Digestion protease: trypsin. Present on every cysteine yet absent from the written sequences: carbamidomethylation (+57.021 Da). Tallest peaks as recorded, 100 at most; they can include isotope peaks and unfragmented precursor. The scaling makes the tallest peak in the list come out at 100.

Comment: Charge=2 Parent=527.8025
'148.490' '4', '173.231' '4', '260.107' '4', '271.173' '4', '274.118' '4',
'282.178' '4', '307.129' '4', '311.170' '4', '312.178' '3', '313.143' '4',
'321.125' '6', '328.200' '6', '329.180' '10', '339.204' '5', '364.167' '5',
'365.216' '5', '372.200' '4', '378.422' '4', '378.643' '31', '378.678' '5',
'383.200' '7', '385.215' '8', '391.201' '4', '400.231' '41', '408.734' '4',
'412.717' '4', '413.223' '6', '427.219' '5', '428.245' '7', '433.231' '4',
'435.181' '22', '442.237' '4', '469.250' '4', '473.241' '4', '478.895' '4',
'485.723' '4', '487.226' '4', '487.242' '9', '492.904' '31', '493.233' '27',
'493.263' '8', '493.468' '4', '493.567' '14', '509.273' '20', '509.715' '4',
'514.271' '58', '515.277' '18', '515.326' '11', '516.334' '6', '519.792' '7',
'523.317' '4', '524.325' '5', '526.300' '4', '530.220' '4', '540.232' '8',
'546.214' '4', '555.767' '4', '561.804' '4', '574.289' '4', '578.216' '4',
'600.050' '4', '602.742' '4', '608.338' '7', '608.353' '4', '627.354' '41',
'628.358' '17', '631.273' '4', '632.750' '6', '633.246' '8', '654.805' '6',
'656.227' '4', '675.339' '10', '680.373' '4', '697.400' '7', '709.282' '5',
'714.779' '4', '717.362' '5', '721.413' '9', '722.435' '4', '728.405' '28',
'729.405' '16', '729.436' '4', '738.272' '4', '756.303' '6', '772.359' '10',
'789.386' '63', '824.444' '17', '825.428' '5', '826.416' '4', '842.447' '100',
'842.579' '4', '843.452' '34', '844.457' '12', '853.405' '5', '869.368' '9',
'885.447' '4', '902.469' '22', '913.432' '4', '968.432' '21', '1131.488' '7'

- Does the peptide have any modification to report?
  No, nothing to report.

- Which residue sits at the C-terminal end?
  Arginine [R].

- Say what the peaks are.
  400.231 [y4] | 514.271 [y5 +N] | 627.354 [y6 +I] | 728.405 [y7 +T] | 842.447 [y8 +N] | 428.245 [b4] | 383.200 [y4-NH3] | 824.444 [y8-H2O] | 825.428 [y8-NH3] | 412.717 [y8-H2O^2+] | 523.317 [b5-H2O] | 311.170 [internal NTI-H2O] | 329.180 [internal NTI] | 515.277 [y5 iso1] | 628.358 [y6 iso1] | 729.405 [y7 iso1] | 843.452 [y8 iso1] | 844.457 [y8 iso2]

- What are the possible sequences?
  LVNTINPGAR (99%)

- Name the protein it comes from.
  Regulator of nonsense transcripts 1 (UPF1, Q92900), residues 930 to 939.